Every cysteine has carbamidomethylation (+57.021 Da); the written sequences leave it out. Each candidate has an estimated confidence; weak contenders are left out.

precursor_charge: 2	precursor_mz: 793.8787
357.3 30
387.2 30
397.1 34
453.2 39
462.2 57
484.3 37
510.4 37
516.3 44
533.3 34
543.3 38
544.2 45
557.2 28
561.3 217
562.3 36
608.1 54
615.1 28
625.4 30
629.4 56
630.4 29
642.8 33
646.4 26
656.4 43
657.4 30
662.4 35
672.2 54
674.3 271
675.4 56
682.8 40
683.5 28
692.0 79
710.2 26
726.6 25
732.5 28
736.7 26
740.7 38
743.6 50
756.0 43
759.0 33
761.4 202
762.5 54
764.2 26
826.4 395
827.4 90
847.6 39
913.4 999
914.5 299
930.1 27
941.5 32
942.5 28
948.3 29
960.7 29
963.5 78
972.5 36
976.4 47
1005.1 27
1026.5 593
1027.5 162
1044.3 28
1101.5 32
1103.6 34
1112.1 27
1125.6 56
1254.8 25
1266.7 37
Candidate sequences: {"GFQEVISPNMYSSK": "99%"}
Modifications: none | Formula: C70H107N17O23S | Intensity explained: 72% | Backbone bonds with an ion: 7 of 13 | Measured neutral mass: 1585.743 Da
Fragment assignments:
- 462.2: b_4
- 484.3: y_4
- 533.3: a_5
- 543.3: b_5-H2O
- 544.2: b_5-NH3
- 561.3: b_5
- 562.3: b_5 iso1
- 646.4: a_6
- 656.4: b_6-H2O
- 674.3: b_6
- 675.4: b_6 iso1
- 761.4: b_7
- 762.5: b_7 iso1
- 826.4: y_7
- 827.4: y_7 iso1
- 913.4: y_8
- 914.5: y_8 iso1
- 972.5: b_9
- 1026.5: y_9
- 1027.5: y_9 iso1
- 1103.6: b_10
- 1125.6: y_10
- 1266.7: b_11

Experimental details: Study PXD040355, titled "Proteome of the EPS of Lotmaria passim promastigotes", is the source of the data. The study characterises the protein composition of extracellular polymeric substances (EPS) with extracellular vesicles secreted by promastigotes of the honeybee trypanosomatid parasite Lotmaria passim. EPS from late-log cultures was collected by ultracentrifugation and profiled by LC-MS/MS, and the protein list was compared with published vesicle proteomes of other trypanosomatids. Sample details: organism: Lotmaria passim; material: extracellular polymeric substances with extracellular vesicles from promastigotes; time: late-log phase; extract: 100,000 x g ultracentrifugation pellet, in-gel trypsin digest. Protease used: trypsin. The spectra come from LTQ Orbitrap Velos, and fragmentation was by CID. Fragment m/z values are accurate only to about 0.5.